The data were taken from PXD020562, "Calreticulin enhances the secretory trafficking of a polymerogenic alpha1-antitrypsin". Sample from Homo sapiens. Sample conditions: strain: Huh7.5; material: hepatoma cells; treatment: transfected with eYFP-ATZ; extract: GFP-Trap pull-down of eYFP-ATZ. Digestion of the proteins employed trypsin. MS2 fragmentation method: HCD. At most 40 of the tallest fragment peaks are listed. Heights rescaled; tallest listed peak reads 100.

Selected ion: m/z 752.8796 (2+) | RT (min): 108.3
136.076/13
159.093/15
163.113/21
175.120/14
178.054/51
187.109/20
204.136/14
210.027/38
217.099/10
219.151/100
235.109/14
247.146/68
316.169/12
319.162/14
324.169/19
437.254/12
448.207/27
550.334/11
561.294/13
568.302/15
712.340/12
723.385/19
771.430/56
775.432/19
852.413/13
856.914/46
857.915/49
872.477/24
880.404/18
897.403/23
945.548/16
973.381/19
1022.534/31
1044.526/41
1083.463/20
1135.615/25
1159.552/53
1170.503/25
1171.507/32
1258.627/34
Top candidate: FVVDGDTPLIEN[Deamidated]GK
Confidence in the match: 99%
Other candidates: nothing close
Elemental formula: C67H105N15O24
Error: -0.7 ppm
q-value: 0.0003
From protein: Unconventional myosin-Id (MYO1D, O94832)
Observed mass: 1503.745 Da
Labelled peaks: 204.14 = y_2; 319.16 = y_3; 448.21 = y_4; 561.29 = y_5; 771.43 = y_7; 872.48 = y_8; 1044.53 = y_10; 1159.55 = y_11; 1258.63 = y_12; 247.15 = b_2; 187.11 = y_2-NH3; 219.15 = a_2; 568.30 = int(PLIEN[Deamidated])